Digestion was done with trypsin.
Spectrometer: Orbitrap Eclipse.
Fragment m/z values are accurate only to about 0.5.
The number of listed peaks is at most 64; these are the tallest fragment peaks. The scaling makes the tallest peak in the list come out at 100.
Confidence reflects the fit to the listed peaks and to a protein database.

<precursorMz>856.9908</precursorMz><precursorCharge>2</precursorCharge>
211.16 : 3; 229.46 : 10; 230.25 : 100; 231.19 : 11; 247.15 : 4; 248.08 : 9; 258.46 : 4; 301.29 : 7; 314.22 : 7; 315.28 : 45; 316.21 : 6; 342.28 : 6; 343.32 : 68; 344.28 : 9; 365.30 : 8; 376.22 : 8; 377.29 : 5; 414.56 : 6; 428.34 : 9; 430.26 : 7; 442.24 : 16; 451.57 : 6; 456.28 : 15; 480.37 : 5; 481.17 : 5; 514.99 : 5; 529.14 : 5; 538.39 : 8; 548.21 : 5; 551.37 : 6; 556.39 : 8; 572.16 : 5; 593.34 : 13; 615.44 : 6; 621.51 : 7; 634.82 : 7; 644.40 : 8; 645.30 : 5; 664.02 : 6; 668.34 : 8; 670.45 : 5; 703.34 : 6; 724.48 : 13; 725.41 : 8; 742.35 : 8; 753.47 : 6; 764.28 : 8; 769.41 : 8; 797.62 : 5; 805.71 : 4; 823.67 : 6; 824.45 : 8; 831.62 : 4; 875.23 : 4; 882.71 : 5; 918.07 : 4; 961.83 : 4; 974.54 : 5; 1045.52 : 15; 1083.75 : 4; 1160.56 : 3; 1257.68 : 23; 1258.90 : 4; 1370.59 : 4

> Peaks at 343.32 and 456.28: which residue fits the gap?
The residue mass of leucine or isoleucine (L/I) is 113.08, which matches the gap of 112.96.

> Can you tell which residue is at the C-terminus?
R, arginine.

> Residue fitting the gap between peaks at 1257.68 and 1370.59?
For a gap of 112.91, the match is leucine or isoleucine (L/I), with residue mass 113.08.

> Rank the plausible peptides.
(+229.16)-LLPDTINSINLDR
Match confidence: secure

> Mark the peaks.
315.28 a1, 343.32 b1, 428.34 a2, 456.28 b2, 668.34 b4, 769.41 b5, 1045.52 y9, 1160.56 y10, 1257.68 y11, 1370.59 y12

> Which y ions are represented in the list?
y9, y10, y11 and y12.

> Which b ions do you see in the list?
b1, b2, b4 and b5.